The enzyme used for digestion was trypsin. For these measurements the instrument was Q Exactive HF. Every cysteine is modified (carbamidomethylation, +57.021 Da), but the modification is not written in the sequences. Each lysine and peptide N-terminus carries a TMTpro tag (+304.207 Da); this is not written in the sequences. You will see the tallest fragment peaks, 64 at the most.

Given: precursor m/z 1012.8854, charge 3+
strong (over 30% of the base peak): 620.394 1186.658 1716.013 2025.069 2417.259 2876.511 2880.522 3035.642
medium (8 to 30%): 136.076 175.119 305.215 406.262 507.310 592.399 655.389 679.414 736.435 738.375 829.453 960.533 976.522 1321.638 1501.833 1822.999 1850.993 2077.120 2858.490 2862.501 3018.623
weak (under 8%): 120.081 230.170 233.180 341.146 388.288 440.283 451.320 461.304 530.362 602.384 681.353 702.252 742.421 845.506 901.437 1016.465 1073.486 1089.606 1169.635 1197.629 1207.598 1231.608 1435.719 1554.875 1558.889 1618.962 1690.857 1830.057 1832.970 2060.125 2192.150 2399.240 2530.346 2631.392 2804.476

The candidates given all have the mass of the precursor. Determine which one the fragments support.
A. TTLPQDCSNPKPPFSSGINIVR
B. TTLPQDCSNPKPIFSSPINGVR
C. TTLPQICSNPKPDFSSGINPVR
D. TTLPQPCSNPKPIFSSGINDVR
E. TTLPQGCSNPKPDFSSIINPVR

Option B. b and y ion matches: 20 for A, 23 for B, 14 for C, 10 for D and 10 for E.

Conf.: 0.99
Identified fragments:
- immonium F, 120.081
- y1, 175.119
- tag ion, 305.215
- internal PQD, 341.146
- b1, 406.262
- b2, 507.310
- internal PK, 530.362
- a3, 592.399
- b3-H2O, 602.384
- b3, 620.394
- y6, 655.389
- internal PQDCSN, 702.252
- y7, 742.421
- y8, 829.453
- b5, 845.506
- b6, 960.533
- y9, 976.522
- y10, 1089.606
- y11-NH3, 1169.635
- y11, 1186.658
- b8, 1207.598
- b9, 1321.638
- y12, 1618.962
- y13, 1716.013
- a11, 1822.999
- y14, 1830.057
- b11-H2O, 1832.970
- b11, 1850.993
- y16, 2077.120
- y17, 2192.150
- y19-H2O, 2399.240
- y19, 2417.259
- y20, 2530.346
- y21, 2631.392